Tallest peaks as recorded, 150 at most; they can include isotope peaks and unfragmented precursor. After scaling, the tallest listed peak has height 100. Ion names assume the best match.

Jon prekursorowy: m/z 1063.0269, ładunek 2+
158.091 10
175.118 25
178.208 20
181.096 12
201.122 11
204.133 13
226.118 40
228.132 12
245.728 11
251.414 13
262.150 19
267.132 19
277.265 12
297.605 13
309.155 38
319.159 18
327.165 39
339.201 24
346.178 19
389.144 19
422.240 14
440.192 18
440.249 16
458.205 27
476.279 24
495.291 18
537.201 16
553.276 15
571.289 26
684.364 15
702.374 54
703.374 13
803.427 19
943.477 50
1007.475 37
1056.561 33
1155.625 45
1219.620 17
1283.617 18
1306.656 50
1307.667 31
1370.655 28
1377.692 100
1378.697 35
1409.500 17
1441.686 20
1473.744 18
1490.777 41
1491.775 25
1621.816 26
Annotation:
* 175.118 = y1 +R
* 262.150 = y2 +S
* 476.279 = y4 +TL
* 702.374 = y6 +PE
* 803.427 = y7 +T
* 1007.475 = y9 +GM[Oxidation]
* 1283.617 = y11 +YL
* 1370.655 = y12 +S
* 1441.686 = y13 +A
* 339.201 = b3 +IPQ
* 440.249 = b4 +T
* 571.289 = b5 +M
* 684.364 = b6 +I
* 158.091 = y1-NH3
* 943.477 = y9-CH4SO
* 1056.561 = y10-CH4SO
* 1219.620 = y11-CH4SO
* 1306.656 = y12-CH4SO
* 1377.692 = y13-CH4SO
* 1490.777 = y14-CH4SO
* 1621.816 = y15-CH4SO
* 422.240 = b4-H2O
* 553.276 = b5-H2O
* 309.155 = int. PQT-H2O
* 327.165 = int. PQT
* 346.178 = int. TMI
* 458.205 = int. PQTM
* 703.374 = y6 13C
* 1307.667 = y12-CH4SO 13C
* 1378.697 = y13-CH4SO 13C
* 1491.775 = y14-CH4SO 13C
Top candidate: IPQTMIASYLGM[Oxidation]TPETLSR
Certainty: near certain, 99%
Formula: C92H153N23O30S2 | Bonds covered: 12 of 18 | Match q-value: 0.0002 | Protein's organism: Flavobacterium johnsoniae | Observed mass: 2124.039 Da | Order taken from the database: I1-Q3, Y9-L10, G11-M12, P14-E15, T16-L17

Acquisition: The sample was obtained from Flavobacterium johnsoniae UW101. Sample conditions: strain: UW101; material: soluble fraction; extract: SDS-PAGE gel bands, trypsin digest. Digestion of the proteins employed trypsin. The peptides were measured on Orbitrap Fusion Lumos.